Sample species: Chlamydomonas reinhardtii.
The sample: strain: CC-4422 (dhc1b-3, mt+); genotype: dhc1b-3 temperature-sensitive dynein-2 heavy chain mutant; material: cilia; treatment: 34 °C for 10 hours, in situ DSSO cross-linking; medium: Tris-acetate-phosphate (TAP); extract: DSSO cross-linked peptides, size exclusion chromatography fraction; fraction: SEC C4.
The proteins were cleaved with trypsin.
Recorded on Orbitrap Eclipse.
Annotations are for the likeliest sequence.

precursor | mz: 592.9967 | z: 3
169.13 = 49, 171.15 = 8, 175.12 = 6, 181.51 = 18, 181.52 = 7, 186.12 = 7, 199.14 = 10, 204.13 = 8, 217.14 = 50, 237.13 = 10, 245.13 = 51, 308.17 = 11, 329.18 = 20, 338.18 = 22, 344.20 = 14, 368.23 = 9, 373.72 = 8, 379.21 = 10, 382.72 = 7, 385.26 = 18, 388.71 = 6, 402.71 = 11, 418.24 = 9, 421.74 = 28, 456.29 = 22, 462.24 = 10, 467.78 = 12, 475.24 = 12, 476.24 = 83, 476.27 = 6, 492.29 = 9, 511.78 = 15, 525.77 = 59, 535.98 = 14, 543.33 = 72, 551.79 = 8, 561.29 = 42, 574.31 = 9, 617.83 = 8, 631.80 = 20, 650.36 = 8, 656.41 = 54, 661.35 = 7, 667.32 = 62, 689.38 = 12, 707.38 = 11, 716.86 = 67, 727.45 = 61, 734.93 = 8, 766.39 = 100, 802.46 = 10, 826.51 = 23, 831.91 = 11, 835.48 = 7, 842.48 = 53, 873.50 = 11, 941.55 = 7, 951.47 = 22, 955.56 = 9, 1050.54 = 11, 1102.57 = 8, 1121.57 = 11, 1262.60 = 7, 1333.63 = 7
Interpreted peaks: b8^2 = 476.24 | y5 = 543.33 | y7 = 727.45 | b9^2 = 525.77 | y6 = 656.41 | b10^2 = 561.29 | y8 = 826.51 | b3 = 338.18 | y4 = 456.29 | b8 = 951.47 | b6-H2O^2 = 329.18 | y3 = 385.26 | b4 = 475.24 | b10 = 1121.57 | b9 = 1050.54 | b7-H2O^2 = 402.71 | b2 = 237.13 | y9 = 955.56 | b5 = 574.31 | y3-NH3 = 368.23 | b11^2 = 617.83 | b12^2 = 661.35 | y1 = 175.12
Hits:
- HVTHVTFEVALSAPIR	99%
Chemical formula: C81H129N23O22 | Monoisotopic mass: 1775.9683 Da | Precursor mass error: +0.0 ppm | Protein: VIT domain-containing protein (CHLRE_06g297800v5, A0A2K3DQQ3) | Residues: 1098-1113 | Protein's organism: Chlamydomonas reinhardtii | Order taken from the database: H1-V2, T6-F7, P14-I15